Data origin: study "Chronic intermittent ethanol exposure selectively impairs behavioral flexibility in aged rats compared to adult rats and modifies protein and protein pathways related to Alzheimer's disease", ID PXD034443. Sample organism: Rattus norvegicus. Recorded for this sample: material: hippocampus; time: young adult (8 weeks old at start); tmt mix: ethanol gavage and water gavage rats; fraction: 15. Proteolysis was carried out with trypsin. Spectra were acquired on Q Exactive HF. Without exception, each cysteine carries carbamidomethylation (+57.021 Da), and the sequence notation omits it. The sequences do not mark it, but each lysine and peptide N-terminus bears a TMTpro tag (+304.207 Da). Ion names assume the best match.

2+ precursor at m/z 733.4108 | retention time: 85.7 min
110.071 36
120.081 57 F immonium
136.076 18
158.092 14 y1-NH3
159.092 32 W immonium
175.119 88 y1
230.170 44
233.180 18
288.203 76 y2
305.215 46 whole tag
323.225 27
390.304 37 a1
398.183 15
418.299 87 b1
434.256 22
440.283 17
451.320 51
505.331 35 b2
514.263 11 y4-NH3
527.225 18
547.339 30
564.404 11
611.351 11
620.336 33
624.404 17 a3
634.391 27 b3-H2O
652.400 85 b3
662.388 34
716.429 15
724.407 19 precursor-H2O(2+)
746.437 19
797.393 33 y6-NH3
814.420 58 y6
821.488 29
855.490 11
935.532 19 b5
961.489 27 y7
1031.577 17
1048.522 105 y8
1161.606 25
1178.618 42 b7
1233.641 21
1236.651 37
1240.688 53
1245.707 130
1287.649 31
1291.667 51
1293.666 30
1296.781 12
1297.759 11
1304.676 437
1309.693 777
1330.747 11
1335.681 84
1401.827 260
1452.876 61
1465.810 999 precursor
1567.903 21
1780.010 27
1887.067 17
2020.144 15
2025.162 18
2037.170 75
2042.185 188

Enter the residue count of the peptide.
It has 9 residues.

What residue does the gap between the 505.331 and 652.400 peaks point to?
gap=147.069; residue=phenylalanine (F); residue mass=147.068

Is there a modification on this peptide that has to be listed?
Modifications to report: none.

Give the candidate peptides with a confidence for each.
ISFPWNEIR
Assignment confidence: 99%